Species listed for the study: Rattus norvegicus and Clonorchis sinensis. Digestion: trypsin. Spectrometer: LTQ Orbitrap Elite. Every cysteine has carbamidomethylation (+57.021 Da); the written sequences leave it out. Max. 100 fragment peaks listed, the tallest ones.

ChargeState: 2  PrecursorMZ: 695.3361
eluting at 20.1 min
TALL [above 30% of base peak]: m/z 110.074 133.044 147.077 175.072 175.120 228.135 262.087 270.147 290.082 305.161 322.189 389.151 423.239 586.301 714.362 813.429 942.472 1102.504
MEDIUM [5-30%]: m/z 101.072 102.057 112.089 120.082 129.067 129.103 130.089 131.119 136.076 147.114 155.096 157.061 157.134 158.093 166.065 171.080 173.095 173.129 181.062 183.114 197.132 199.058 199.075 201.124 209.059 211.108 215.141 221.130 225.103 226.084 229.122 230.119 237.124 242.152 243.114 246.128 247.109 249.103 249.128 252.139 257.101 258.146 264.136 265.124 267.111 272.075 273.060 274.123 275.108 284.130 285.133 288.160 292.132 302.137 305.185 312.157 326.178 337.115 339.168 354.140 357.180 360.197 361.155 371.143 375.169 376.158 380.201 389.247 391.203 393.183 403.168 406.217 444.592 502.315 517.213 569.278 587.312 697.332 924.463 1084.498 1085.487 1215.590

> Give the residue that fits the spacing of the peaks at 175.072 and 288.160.
Difference 113.088, in line with leucine or isoleucine (L/I) (residue mass 113.084).

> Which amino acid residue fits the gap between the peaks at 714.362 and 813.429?
The step is 99.067; valine (V) has residue mass 99.068 and matches it.

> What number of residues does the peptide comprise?
It contains 11 residues.

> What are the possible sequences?
SSLCEVQYTFR (near certain, 99%)

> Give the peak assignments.
immonium Q at 101.07, immonium E at 102.06, immonium R-NH3 at 112.09, immonium F at 120.08, immonium C(cam) at 133.04, immonium Y at 136.08, a2+ at 147.08, b2-H2O+ at 157.06, y1-NH3+ at 158.09, int(SL-CO) at 173.13, b2+ at 175.07, y1+ at 175.12, int(SL-H2O) at 183.11, int(SL) at 201.12, int(VQ) at 228.14, int(LC-CO) at 246.13, int(CE-CO) at 262.09, int(QY-CO) at 264.14, b3-H2O+ at 270.15, int(LC) at 274.12, b3+ at 288.16, int(CE) at 290.08, int(QY) at 292.13, y2-NH3+ at 305.16, y2+ at 322.19, int(EVQ-H2O) at 339.17, int(EVQ) at 357.18, int(SLC) at 361.16, int(CEV-H2O) at 371.14, int(CEV) at 389.15, int(VQY) at 391.20, int(LCE) at 403.17, y3+ at 423.24, int(CEVQ) at 517.21, y4-NH3+ at 569.28, y4+ at 586.30, y5-NH3+ at 697.33, y5+ at 714.36, y6+ at 813.43, y7-H2O+ at 924.46, y7+ at 942.47, y8-H2O+ at 1084.50, y8-NH3+ at 1085.49, y8+ at 1102.50, y9+ at 1215.59

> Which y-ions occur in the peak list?
y1, y2, y3, y4, y5, y6, y7, y8 and y9.

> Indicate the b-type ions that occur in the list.
b2 and b3.

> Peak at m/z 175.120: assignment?
m/z 175.120 = y1+; the last residue (R), charge 1+.